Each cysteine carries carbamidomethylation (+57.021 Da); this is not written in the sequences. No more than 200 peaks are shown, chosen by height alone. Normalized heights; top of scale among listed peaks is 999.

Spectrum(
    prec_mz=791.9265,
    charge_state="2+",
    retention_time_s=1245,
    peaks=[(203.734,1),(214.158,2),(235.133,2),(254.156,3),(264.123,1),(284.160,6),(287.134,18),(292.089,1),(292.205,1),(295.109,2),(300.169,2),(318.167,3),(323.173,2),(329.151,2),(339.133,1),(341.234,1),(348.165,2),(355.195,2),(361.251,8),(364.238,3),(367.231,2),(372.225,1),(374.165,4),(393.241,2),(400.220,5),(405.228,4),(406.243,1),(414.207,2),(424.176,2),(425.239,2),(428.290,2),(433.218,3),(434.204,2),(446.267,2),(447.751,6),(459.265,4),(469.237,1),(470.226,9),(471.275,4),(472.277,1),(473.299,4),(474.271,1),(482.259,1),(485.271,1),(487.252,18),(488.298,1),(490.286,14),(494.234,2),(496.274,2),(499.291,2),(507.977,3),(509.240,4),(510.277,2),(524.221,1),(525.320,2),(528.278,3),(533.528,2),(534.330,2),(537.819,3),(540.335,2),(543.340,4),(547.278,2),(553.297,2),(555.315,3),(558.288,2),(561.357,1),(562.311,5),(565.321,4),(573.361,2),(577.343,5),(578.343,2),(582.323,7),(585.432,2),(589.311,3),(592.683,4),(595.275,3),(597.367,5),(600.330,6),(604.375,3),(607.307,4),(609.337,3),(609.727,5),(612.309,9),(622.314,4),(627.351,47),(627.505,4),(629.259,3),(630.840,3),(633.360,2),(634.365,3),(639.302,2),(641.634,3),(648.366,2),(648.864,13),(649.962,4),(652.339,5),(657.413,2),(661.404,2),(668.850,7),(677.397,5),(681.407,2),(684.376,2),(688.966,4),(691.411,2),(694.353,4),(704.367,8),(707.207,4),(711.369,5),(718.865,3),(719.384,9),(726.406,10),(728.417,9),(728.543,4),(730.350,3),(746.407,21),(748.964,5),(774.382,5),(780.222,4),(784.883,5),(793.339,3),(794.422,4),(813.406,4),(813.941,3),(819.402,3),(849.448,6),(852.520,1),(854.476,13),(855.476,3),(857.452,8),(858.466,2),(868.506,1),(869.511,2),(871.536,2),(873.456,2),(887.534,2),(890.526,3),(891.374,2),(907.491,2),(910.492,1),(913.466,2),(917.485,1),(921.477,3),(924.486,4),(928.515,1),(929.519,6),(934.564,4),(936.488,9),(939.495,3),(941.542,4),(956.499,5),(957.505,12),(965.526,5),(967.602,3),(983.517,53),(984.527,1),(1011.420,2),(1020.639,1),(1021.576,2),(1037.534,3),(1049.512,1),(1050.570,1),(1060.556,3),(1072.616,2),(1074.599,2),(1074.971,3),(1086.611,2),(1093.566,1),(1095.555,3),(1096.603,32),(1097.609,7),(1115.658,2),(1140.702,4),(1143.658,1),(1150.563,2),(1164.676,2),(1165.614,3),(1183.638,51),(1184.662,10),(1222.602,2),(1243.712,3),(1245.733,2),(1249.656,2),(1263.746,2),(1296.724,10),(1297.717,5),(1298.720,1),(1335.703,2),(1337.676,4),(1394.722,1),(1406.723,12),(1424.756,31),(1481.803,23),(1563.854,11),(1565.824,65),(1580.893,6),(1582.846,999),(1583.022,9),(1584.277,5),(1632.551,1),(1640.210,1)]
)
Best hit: TGQLSIEQVHEITK [99%]
Modified residues: none; Error: +1.4 ppm; Share of listed intensity explained: 69%; Cleavages seen: 12 of 13; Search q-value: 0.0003; Precursor neutral mass: 1581.838 Da; Residues whose order the peaks leave open: G2-Q3
Marked peaks: p 1582.846, y_8 983.517, y_10 1183.638, y_5 627.351, y_9 1096.603, y_13 1481.803, b_3 287.134, b_5 487.252, y_4 490.286, y_7 854.476, y_11 2+ 648.864, y_11 1296.724, y_6 726.406, b_5-NH3 470.226, y_3 361.251, y_9 iso1 1097.609, b_6-H2O 582.323, b_6 600.330, b_7-H2O 711.369, b_4 400.220, b_9 956.499, y_11 iso1 1297.717, y_5-H2O 609.337, b_13 2+ 718.865, y_10-H2O 1165.614, y_7 iso1 855.476, b_9-NH3 939.495, internal EQVH 494.234, b_11 1222.602, b_12 1335.703, a_4 372.225, y_8 iso1 984.527, y_4-H2O 472.277, b_5-H2O 469.237, b_10 1093.566, y_11 iso2 1298.720, a_9 928.515

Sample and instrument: The origin of the sample is Phytophthora nicotianae. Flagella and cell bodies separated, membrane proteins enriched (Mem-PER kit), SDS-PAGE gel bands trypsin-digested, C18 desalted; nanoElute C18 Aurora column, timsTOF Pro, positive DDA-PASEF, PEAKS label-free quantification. Experimental condition: material: zoospore cell body membrane fraction; time: zoospore stage; medium: V8 liquid medium, then 2% water agar for 7 days, zoospores released in water; extract: membrane-enriched (Mem-PER), SDS-PAGE gel band in-gel tryptic digest. Proteins were cut into peptides with trypsin. Analysis was carried out on timsTOF Pro.